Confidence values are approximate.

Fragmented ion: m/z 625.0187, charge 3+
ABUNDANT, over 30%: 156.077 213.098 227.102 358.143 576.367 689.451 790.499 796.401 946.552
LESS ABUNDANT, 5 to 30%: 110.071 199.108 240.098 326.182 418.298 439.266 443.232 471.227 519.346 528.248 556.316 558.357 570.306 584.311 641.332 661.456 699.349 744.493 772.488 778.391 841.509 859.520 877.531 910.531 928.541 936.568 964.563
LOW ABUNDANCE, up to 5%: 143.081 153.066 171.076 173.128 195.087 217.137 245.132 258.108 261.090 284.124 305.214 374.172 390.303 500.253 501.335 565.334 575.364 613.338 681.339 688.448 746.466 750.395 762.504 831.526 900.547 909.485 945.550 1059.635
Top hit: (tmtpro)-LTGLTSSIPEMILGH [0.99]
Mods: a TMTpro tag on the N-terminus
Formula: C77[13C]7H142N18[15N]2O25S
Explained intensity: 85%
Backbone bonds with an ion: 14 of 14
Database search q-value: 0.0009
From protein: Protein NDRG2 (Ndrg2, Q8VBU2)
Species: Rattus norvegicus
Observed mass: 1872.034 Da
Specificity: one end was not made by the enzyme
Residues the ladder does not order: none
Fragment matches: 110.071 -> H immonium, 156.077 -> y1, 195.087 -> y2-H2O, 199.108 -> int PE-CO, 213.098 -> y2, 217.137 -> int MI-CO, 227.102 -> int PE, 245.132 -> int MI, 261.090 -> int EM, 305.214 -> intact tag, 326.182 -> y3, 358.143 -> int PEM, 374.172 -> int EMI, 390.303 -> a1, 418.298 -> b1, 439.266 -> y4, 471.227 -> int IPEM, 501.335 -> b2-H2O, 519.346 -> b2, 558.357 -> b3-H2O, 570.306 -> y5, 576.367 -> b3, 584.311 -> int PEMIL, 641.332 -> int PEMILG, 661.456 -> a4, 681.339 -> y6-H2O, 689.451 -> b4, 699.349 -> y6, 762.504 -> a5, 772.488 -> b5-H2O, 778.391 -> y7-H2O, 790.499 -> b5, 796.401 -> y7, 859.520 -> b6-H2O, 877.531 -> b6, 909.485 -> y8, 936.568 -> a7, 946.552 -> b7-H2O, 964.563 -> b7, 1059.635 -> b8-H2O

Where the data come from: Taxon: Rattus norvegicus. The sample was digested using trypsin. The spectra were recorded on Q Exactive HF.